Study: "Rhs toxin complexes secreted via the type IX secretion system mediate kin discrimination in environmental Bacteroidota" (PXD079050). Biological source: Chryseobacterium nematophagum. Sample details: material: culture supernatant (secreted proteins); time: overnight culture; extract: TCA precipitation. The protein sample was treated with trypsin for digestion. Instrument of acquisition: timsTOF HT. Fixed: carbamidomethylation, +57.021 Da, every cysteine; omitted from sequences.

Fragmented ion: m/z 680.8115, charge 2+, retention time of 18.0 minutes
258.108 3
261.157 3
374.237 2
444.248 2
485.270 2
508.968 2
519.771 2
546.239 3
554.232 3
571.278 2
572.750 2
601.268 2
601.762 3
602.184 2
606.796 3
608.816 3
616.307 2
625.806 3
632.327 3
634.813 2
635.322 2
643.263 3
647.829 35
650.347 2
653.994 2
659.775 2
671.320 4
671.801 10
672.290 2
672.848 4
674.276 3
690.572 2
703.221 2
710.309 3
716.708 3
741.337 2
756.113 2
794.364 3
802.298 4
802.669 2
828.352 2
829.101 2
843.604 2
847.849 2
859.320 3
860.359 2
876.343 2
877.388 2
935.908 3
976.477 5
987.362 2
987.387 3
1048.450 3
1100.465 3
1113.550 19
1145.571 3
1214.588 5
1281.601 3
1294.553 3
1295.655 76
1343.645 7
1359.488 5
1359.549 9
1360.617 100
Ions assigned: 261.157 = y2; 374.237 = y3; 976.477 = y9; 1113.550 = y10; 602.184 = b5; 703.221 = b6; 802.298 = b7; 859.320 = b8; 987.387 = b9; 1100.465 = b10; 485.270 = y4-NH3; 671.801 = prec-H2O++; 672.290 = prec-NH3++; 1360.617 = prec
Best hit: CSHGCTVGQLNK
P(correct): 90%
PTMs: only the fixed ones
Monoisotopic mass: 1359.6024 Da
Matched intensity: 39%
Cleavages seen: 8 of 11
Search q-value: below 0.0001
Order not fixed by the main ion series: C1-S2, G4-C5, N11-K12